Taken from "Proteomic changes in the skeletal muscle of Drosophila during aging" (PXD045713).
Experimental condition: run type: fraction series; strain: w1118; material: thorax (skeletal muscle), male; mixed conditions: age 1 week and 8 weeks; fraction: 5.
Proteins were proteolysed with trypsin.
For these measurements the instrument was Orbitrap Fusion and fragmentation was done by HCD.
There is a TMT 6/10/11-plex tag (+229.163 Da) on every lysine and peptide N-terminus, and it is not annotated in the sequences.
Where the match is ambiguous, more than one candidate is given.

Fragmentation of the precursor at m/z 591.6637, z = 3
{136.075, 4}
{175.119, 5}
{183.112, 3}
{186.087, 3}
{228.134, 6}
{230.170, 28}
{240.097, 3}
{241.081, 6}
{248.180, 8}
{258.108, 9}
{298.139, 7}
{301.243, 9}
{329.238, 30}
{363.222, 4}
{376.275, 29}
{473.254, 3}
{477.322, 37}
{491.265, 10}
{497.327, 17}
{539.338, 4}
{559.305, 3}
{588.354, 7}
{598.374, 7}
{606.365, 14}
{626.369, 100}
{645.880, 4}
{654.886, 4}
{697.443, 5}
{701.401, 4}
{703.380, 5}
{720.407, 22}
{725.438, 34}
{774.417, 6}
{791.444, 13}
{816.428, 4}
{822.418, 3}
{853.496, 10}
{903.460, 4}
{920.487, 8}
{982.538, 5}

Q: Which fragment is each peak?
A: [(376.275, "y1 +K"), (477.322, "y2 +T"), (606.365, "y3 +E"), (720.407, "y4 +N"), (791.444, "y5 +A"), (920.487, "y6 +E"), (329.238, "b1 +V"), (497.327, "b3 +PA"), (626.369, "b4 +E"), (725.438, "b5 +V"), (853.496, "b6 +Q"), (982.538, "b7 +E"), (588.354, "y3-H2O"), (703.380, "y4-NH3"), (774.417, "y5-NH3"), (903.460, "y6-NH3"), (301.243, "a1"), (598.374, "a4"), (697.443, "a5"), (186.087, "int AN"), (228.134, "int VQ"), (240.097, "int QE-H2O"), (258.108, "int QE"), (298.139, "int PAE"), (230.170, "tag ion")]

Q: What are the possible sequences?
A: VPAEVQEANETK
Estimated probability: 99%
Other contenders: none

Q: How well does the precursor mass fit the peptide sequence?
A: Calc. m/z 591.6647, error -1.6 ppm.

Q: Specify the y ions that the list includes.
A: y1, y2, y3, y4, y5 and y6.

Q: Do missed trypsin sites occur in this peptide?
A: It has none.

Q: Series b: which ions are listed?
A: b1, b3, b4, b5, b6 and b7.